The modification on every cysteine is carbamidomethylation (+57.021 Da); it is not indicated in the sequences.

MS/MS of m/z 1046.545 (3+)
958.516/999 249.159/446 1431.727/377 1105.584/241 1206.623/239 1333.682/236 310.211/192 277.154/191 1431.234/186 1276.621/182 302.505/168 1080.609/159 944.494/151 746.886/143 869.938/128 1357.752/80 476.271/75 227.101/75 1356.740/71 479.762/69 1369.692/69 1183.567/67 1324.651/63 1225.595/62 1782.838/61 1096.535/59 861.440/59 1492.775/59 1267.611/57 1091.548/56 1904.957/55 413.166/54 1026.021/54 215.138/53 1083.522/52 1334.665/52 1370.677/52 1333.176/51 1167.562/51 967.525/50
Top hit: LYPVISWLDRLPEADYTFPGTNITVEK (90%)
Modified residues: none; Molecular formula: C147H221N33O43; Calculated mass: 3136.6121 Da; Cleavages seen: 11 of 26; Source protein: Cytochrome P450 (100121139, A0A7M6UFX5); Position in protein: 376-402; Residues the ladder does not order: L1-Y2, P3-V4, S6-L8, R10-D15, P19-I23, T24-V25, E26-K27
Assignments: 215.138 internal-IT | 227.101 internal-PE | 249.159 a2 | 277.154 b2 | 310.211 internal-PVI | 413.166 internal-PEAD | 476.271 y4 | 479.762 y9++ | 958.516 y9 | 1026.021 y18++ | 1083.522 y19++ | 1105.584 y10 | 1206.623 y11 | 1267.611 y22-H2O++ | 1276.621 y22++ | 1324.651 y23-NH3++ | 1333.176 y23++ | 1369.692 y12 | 1431.234 y25++ | 1431.727 b25++

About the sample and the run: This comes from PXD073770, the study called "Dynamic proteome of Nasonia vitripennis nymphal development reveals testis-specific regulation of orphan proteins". Sample organism: Nasonia vitripennis. The digesting enzyme was trypsin. MS instrument: Q Exactive HF.